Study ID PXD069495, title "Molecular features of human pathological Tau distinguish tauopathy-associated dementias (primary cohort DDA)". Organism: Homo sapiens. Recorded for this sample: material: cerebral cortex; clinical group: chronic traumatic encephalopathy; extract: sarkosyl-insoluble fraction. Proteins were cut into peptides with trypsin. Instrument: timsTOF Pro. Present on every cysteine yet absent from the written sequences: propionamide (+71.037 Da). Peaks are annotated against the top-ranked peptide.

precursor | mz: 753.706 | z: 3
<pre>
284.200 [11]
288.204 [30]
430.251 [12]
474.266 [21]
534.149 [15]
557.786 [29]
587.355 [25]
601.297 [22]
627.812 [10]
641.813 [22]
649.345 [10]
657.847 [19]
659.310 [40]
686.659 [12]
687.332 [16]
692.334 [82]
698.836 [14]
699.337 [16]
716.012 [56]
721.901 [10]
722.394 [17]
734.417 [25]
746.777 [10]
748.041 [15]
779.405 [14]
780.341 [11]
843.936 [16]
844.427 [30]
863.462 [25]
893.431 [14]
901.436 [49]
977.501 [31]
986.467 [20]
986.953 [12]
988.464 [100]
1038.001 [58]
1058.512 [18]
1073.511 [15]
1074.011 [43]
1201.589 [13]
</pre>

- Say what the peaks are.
  m/z 288.204: y2 +IR
m/z 474.266: y4 +GE
m/z 587.355: y5 +I
m/z 734.417: y6 +F
m/z 863.462: y7 +E
m/z 977.501: y8 +N
m/z 557.786: y9++ +H
m/z 1201.589: y10 +S
m/z 601.297: y10++
m/z 657.847: y11++ +L
m/z 721.901: y12++ +K
m/z 779.405: y13++ +D
m/z 843.936: y14++ +E
m/z 901.436: y15++ +D
m/z 988.464: y16++ +C
m/z 659.310: y16+++
m/z 1038.001: y17++ +V
m/z 692.334: y17+++
m/z 1073.511: y18++ +A
m/z 716.012: y18+++
m/z 284.200: b3 +IAV
m/z 1058.512: b9
m/z 641.813: b11++ +SH
m/z 698.836: b12++ +N
m/z 893.431: b15++ +EFI
m/z 986.467: b17++ +GE
m/z 748.041: p-NH3+++
m/z 534.149: CDED internal
m/z 699.337: b12++ 13C

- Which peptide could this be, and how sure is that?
  IAVCDEDKLSHNEFIGEIR
Certainty: high